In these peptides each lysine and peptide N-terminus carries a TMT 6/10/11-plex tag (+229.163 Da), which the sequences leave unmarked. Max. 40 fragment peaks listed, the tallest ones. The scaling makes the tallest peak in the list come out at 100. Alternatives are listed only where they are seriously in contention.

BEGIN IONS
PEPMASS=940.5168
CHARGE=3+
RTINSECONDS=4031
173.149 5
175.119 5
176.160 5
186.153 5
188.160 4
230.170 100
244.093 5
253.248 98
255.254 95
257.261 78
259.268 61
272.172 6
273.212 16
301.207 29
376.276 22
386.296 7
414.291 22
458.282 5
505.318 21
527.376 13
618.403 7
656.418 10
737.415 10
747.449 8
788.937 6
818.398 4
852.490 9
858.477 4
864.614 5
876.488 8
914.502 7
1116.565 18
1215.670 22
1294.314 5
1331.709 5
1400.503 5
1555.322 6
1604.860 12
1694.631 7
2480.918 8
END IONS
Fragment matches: 230.17 (tag ion), 273.21 (a1), 301.21 (b1), 376.28 (y1), 386.30 (a2), 414.29 (b2), 505.32 (y2), 527.38 (b3), 618.40 (y3), 656.42 (b4), 737.42 (b9++), 747.45 (y4), 852.49 (y10++), 858.48 (y5-H2O), 876.49 (y5), 914.50 (b6), 1116.57 (b8), 1215.67 (y8), 1604.86 (b10)
Potential peptides:
* ALLEEESDKMPIEEEIEK [almost certain, 99%]
PTMs: only the fixed ones | Molecular formula: C115[13C]12H210N23[15N]3O42S | Monoisotopic mass: 2818.5130 Da | Error: +5.5 ppm | Intensity explained: 45% | Bond coverage: 13 of 17 | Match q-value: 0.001 | Taxon: Pisum sativum | Neutral mass: 2818.529 Da | Order not shown by the fragments: S7-D8, P11-E13

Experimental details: This sample is of Lathyrus oleraceus subsp. oleraceus origin. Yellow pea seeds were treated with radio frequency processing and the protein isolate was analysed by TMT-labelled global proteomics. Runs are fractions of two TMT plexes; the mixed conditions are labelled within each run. Sample details: material: seed protein isolate. Peptides were generated by digestion with trypsin. Acquired on Q Exactive.